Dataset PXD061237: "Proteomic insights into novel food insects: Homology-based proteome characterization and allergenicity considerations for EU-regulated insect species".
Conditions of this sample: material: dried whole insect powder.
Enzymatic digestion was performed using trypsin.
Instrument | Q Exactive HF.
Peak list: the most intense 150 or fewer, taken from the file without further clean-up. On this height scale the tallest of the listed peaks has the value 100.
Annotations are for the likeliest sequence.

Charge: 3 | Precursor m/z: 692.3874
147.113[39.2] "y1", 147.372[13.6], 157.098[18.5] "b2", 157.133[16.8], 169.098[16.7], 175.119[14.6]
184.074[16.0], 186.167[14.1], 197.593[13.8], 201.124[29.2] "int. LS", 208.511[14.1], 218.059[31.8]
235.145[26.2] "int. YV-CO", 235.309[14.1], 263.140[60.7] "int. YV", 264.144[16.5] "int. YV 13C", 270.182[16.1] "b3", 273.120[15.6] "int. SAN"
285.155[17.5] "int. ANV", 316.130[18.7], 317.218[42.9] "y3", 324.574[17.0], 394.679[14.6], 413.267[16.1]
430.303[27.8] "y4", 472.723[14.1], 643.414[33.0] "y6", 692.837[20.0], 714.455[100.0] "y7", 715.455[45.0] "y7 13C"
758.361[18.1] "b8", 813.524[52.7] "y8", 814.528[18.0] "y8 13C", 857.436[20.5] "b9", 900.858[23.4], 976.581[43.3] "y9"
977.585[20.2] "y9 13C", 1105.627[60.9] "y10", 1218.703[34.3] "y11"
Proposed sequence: GVLSESANVLEYVANVLGIK
Confidence: almost certain
Modifications: none | Precursor mass error: +4.5 ppm | Share of listed intensity explained: 72% | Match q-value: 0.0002 | Measured neutral mass: 2074.140 Da | Order taken from the database: G1-V2, S4-N8, N15-V16, G18-I19